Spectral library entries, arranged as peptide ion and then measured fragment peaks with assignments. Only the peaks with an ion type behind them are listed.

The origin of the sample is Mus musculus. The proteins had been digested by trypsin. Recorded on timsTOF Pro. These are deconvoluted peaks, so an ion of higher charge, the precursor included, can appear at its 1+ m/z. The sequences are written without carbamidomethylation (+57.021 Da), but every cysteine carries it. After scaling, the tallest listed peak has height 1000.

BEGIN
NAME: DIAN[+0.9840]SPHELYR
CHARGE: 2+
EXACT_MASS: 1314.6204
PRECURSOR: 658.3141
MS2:
[814.416, 1000] y6
[1016.475, 611] y8
[1087.511, 548] y9
[901.449, 315] y7
[717.361, 285] y5
[1315.616, 277] precursor
[451.228, 123] y7(2+)
[451.261, 84] y3
[1070.493, 73] y9-17
[1069.507, 68] y9-18
[797.389, 66] y6-17
[998.467, 63] y8-18
[338.178, 58] y2
[229.116, 54] b2
[865.371, 42] b8
[300.151, 32] b3
[999.441, 27] y8-17
[599.267, 26] b6
[201.123, 23] a2
END
Certainty: very strong

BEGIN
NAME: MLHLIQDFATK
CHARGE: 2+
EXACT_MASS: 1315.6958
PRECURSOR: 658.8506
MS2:
[1072.574, 1000] y9
[822.433, 640] y7
[935.516, 440] y8
[581.286, 426] y5
[608.355, 348] b5
[466.257, 347] y4
[851.450, 253] b7
[709.347, 199] y6
[833.436, 189] b7-18
[319.193, 144] y3
END
Certainty: very strong

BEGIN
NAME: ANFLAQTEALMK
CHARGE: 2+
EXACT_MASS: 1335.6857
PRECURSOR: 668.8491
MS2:
[891.462, 1000] y8
[820.424, 363] y7
[333.152, 227] b3
[692.363, 223] y6
[591.313, 217] y5
[1151.610, 206] y10
[1004.539, 201] y9
[462.271, 178] y4
[391.233, 146] y3
[803.400, 89] y7-17
[375.199, 63] internal NFL
[873.441, 60] y8-18
[517.270, 37] b5
[802.408, 31] y7-18
[314.172, 30] internal EAL
END
Certainty: very strong